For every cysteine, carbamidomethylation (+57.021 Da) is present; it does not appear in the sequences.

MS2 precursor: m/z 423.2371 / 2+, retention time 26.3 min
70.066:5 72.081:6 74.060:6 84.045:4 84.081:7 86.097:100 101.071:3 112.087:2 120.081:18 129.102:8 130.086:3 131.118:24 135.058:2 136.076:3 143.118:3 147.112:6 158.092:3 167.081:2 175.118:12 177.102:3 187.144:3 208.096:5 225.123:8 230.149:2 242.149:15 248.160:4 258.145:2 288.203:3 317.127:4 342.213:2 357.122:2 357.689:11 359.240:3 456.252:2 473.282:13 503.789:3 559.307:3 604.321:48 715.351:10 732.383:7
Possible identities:
1. LQMNALR (firm, 99%)
Modified residues: none
Calculated monoisotopic mass: 844.4589 Da
Error: +0.9 ppm
Intensity explained: 65%
Bond coverage: 6 of 6
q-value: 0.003
Measured neutral mass: 844.460 Da
Assignments:
70.066 5 unknown
72.081 6 unknown
74.060 6 unknown
84.045 4 imm(Q-NH3)
84.081 7 unknown
86.097 100 imm(L/I)
101.071 3 imm(Q)
112.087 2 imm(R-NH3)
120.081 18 unknown
129.102 8 unknown
130.086 3 unknown
131.118 24 unknown
135.058 2 unknown
136.076 3 unknown
143.118 3 unknown
147.112 6 unknown
158.092 3 y1-NH3
167.081 2 unknown
175.118 12 y1
177.102 3 unknown
187.144 3 unknown
208.096 5 unknown
225.123 8 b2-NH3
230.149 2 unknown
242.149 15 b2
248.160 4 unknown
258.145 2 unknown
288.203 3 y2
317.127 4 internal MNA
342.213 2 y3-NH3
357.122 2 unknown
357.689 11 unknown
359.240 3 y3
456.252 2 y4-NH3
473.282 13 y4
503.789 3 unknown
559.307 3 unknown
604.321 48 y5
715.351 10 y6-NH3
732.383 7 y6

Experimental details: Proteins were proteolysed with trypsin. MS instrument: Q Exactive | fragmentation: HCD.